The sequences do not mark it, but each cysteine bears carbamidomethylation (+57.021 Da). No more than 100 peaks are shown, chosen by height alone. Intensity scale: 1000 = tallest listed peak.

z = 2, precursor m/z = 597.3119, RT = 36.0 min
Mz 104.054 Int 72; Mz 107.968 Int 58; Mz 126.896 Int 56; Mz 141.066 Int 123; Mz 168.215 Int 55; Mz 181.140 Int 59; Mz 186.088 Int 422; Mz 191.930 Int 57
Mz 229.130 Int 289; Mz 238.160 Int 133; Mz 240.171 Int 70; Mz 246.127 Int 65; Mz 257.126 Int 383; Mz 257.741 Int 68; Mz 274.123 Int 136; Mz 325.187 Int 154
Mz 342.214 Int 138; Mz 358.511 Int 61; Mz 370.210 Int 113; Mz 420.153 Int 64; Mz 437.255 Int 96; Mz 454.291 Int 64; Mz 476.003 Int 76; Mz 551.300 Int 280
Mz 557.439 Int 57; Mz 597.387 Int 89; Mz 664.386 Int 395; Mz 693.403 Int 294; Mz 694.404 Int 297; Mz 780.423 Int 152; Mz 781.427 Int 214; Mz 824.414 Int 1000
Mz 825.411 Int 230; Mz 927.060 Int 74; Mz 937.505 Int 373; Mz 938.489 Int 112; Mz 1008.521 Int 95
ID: GGAALCLNAQGR[Label:13C(6)]
Posterior probability: 0.99
Alternative assignments: none in contention
Elemental formula: C41[13C]6H82N18O16S | Error: +1.2 ppm | Matched intensity: 65% | Bonds covered: 8 of 11 | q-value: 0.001 | From protein: Epithelial splicing regulatory protein 1 (ESRP1, Q6NXG1) | Organism: Homo sapiens | Observed mass: 1192.609 Da | Residues the ladder does not order: G1-A3, A9-Q10
What each peak is: 181.140 y1, 238.160 y2, 437.255 y4, 551.300 y5, 664.386 y6, 824.414 y7, 937.505 y8, 1008.521 y9, 186.088 b3, 257.126 b4, 370.210 b5, 229.130 a4, 342.214 a5, 246.127 internal LC-CO, 274.123 internal LC, 825.411 y7 isotope

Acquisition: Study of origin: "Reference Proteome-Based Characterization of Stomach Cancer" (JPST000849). organism=Homo sapiens. Experimental condition: strain: SNU-5; material: cells; health: stomach cancer; fraction: fraction 7. The digestion used trypsin. Precursors were fragmented using HCD; instrument: Q Exactive.